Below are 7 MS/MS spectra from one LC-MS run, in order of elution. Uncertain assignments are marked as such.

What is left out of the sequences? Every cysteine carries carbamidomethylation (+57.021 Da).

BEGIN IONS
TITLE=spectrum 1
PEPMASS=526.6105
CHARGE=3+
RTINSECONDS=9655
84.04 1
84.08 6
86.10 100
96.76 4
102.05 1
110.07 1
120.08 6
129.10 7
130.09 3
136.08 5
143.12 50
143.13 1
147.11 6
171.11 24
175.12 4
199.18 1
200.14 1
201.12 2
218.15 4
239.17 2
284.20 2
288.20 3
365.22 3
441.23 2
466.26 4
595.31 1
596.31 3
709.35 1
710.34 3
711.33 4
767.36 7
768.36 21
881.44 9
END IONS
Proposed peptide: LGIDKENVYEELR
Match probability: 90%
Elemental formula: C69H112N18O24 | Calculated monoisotopic mass: 1576.8097 Da | Backbone bonds with an ion: 5 of 12 | Source protein: SWI/SNF-related matrix-associated actin-dependent regulator of chromatin subfamily A member 5 (TRIADDRAFT_60972, B3S9N7) | Neutral mass: 1576.810 Da
Ion assignments: 84.04 = E-H2O immonium, 84.08 = K-NH3 immonium, 86.10 = L/I immonium, 102.05 = E immonium, 136.08 = Y immonium, 143.12 = a2, 171.11 = b2, 175.12 = y1, 284.20 = b3, 288.20 = y2, 709.35 = y5
Apparently also in the isolation window: GLLGDETFAK, charge 2, m/z 525.78; its peaks: 147.11 = y1, 218.15 = y2, 365.22 = y3, 466.26 = y4, 595.31 = y5, 767.36 = y7

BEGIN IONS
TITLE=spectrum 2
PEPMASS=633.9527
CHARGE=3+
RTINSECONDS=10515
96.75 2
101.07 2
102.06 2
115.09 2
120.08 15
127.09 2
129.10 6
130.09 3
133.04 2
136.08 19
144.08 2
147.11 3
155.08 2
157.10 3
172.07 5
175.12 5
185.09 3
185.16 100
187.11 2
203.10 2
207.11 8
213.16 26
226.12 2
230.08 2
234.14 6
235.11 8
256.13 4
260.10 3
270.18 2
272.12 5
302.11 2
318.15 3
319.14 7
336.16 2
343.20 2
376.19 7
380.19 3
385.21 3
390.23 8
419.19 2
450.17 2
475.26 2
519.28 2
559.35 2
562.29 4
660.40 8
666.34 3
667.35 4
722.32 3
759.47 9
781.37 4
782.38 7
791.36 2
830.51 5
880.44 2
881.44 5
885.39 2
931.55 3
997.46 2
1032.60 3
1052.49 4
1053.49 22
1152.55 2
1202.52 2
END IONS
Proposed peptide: NGFPGPQGPYYCSVGSGR
Match probability: 99%
Elemental formula: C83H118N24O26S | Calculated monoisotopic mass: 1898.8370 Da | Backbone bonds with an ion: 9 of 17 | Source protein: Glutamine synthetase (TRIADDRAFT_49883, B3RP27) | Neutral mass: 1898.836 Da
Ion assignments: 101.07 = Q immonium, 120.08 = F immonium, 133.04 = C(cam) immonium, 136.08 = Y immonium, 144.08 = a2, 172.07 = b2, 175.12 = y1, 302.11 = b3-NH3, 318.15 = int(GPY), 319.14 = b3, 376.19 = y4, 380.19 = int(PGPQ), 475.26 = y5, 562.29 = y6, 722.32 = y7, 791.36 = y15(2+), 885.39 = y8, 1202.52 = y11
Apparently also in the isolation window: LVGDVDFEGVSK, charge 2, m/z 632.82; its peaks: 147.11 = y1, 213.16 = b2, 234.14 = y2, 270.18 = b3, 385.21 = b4, 390.23 = y4, 519.28 = y5, 666.34 = y6, 781.37 = y7, 880.44 = y8

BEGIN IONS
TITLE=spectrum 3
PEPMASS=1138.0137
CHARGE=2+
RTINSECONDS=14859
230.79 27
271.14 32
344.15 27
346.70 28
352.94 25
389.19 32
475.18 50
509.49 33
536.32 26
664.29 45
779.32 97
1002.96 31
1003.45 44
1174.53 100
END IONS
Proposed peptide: VGNPFDDIDQGPQIDEEQMK
Match probability: 60%
Also possible: none of these [40%]
Neutral mass: 2274.013 Da
Ion assignments: 271.14 = b3, 389.19 = y3-NH3, 664.29 = y5, 779.32 = y6, 1174.53 = y10

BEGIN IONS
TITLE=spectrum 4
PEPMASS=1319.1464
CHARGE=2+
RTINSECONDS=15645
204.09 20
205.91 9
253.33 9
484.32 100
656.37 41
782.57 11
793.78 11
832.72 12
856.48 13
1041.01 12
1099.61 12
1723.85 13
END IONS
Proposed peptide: LEGDSATIQTYEETSGVTVGDPVLR
Match probability: 60%
Also possible: none of these [40%]
Neutral mass: 2636.278 Da
Ion assignments: 484.32 = y4, 656.37 = y6, 856.48 = y8, 1099.61 = y11

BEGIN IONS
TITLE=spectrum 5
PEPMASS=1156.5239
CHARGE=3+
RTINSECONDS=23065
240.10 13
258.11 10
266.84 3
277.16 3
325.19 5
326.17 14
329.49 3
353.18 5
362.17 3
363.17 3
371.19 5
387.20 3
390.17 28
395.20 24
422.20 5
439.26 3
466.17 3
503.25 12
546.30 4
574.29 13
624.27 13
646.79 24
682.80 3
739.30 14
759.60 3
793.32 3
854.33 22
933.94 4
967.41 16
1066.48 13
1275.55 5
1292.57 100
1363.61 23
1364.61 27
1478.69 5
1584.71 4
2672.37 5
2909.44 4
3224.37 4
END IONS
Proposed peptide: EQISFGATTTTFCGTPEYLAPEVLDDNDYGR
Match probability: 90%
Elemental formula: C151H223N37O55S | Calculated monoisotopic mass: 3466.5511 Da | Backbone bonds with an ion: 10 of 30 | Source protein: non-specific serine/threonine protein kinase (TRIADDRAFT_51134, B3SCA2) | Neutral mass: 3466.550 Da
Ion assignments: 240.10 = b2-H2O, 258.11 = b2, 277.16 = int(YL), 326.17 = int(PEV), 353.18 = b3-H2O, 363.17 = int(SFGA), 371.19 = b3, 390.17 = int(PEY), 395.20 = y3, 439.26 = int(PEVL), 466.17 = int(TFCG), 503.25 = int(PEYL), 574.29 = int(PEYLA), 624.27 = y5, 646.79 = y11(2+), 739.30 = y6, 854.33 = y7, 967.41 = y8, 1066.48 = y9, 1275.55 = y11-NH3, 1292.57 = y11, 1363.61 = y12, 1364.61 = y12 isotope, 1584.71 = b15-H2O

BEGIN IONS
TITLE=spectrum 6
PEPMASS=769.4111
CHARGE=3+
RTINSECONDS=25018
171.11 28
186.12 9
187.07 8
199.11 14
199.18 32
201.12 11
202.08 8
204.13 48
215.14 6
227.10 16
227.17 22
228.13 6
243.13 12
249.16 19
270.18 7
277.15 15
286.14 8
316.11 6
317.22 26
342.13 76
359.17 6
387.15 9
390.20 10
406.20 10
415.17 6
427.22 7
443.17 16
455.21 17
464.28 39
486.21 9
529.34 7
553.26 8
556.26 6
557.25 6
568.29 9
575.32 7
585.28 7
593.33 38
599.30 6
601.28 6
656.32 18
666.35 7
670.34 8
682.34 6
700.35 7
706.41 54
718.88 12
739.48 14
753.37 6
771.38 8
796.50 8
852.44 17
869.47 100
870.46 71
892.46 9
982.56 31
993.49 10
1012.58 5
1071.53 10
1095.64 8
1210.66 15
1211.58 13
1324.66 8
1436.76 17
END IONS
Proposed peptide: AVVGEEALTPEDLLYLEFLGK
Match probability: 99%
Elemental formula: C107H168N22O34 | Calculated monoisotopic mass: 2305.2093 Da | Backbone bonds with an ion: 14 of 20 | Source protein: Vacuolar proton pump subunit B (TRIADDRAFT_32492, B3SAY3) | Neutral mass: 2305.211 Da
Ion assignments: 171.11 = b2, 186.12 = y2-H2O, 187.07 = int(GE), 199.11 = int(TP), 199.18 = int(LL-CO), 204.13 = y2, 215.14 = int(LT), 227.10 = int(PE), 227.17 = int(LL), 243.13 = int(LE), 249.16 = int(LY-CO), 270.18 = b3, 277.15 = int(LY), 286.14 = int(VGE), 316.11 = int(GEE), 317.22 = y3, 342.13 = int(PED), 387.15 = int(GEEA), 390.20 = int(LEF), 406.20 = int(YLE), 443.17 = int(TPED), 455.21 = int(PEDL), 464.28 = y4, 568.29 = int(PEDLL), 575.32 = y5-H2O, 585.28 = b6, 593.33 = y5, 656.32 = b7, 706.41 = y6, 718.88 = y12(2+), 852.44 = b9-H2O, 869.47 = y7, 982.56 = y8, 1095.64 = y9, 1210.66 = y10, 1211.58 = b12, 1324.66 = b13, 1436.76 = y12

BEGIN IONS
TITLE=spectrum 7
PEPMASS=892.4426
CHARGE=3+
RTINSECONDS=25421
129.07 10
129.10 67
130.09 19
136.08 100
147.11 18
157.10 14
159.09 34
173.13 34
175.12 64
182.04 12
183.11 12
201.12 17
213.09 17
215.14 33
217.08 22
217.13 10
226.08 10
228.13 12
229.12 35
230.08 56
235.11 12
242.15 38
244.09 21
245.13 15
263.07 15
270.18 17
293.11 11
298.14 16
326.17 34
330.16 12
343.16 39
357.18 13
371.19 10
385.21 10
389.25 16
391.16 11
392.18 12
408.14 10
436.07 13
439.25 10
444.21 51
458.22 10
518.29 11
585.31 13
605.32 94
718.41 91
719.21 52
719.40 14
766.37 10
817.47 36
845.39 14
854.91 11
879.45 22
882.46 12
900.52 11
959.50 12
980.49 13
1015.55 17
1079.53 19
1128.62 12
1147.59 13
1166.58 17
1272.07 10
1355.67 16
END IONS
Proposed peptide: GVIDYESVSELQYLDM(+15.99)VLSETLR
Match probability: 99%
Elemental formula: C117H187N27O42S | Calculated monoisotopic mass: 2674.3048 Da | Backbone bonds with an ion: 11 of 22 | Neutral mass: 2674.306 Da
Ion assignments: 129.10 = a2, 136.08 = Y immonium, 157.10 = b2, 175.12 = y1, 270.18 = b3, 330.16 = int(SEL), 371.19 = int(ELQ), 385.21 = b4, 389.25 = y3, 392.18 = int(IDY), 408.14 = int(DYE), 458.22 = int(SELQ), 518.29 = y4, 605.32 = y5, 718.41 = y6, 817.47 = y7, 845.39 = b8-H2O, 854.91 = y14-NH3(2+), 1079.53 = y9, 1128.62 = y10-CH4SO, 1355.67 = y11

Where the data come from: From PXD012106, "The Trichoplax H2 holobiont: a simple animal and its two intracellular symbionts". Species of origin: Trichoplax sp. H2. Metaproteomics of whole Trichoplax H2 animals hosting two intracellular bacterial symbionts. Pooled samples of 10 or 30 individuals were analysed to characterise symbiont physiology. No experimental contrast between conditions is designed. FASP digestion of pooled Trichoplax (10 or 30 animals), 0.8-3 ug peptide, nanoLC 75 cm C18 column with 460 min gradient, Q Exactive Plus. Conditions of this sample: material: whole animals. Proteins were cut into peptides with trypsin. Note that fragmentation was by HCD.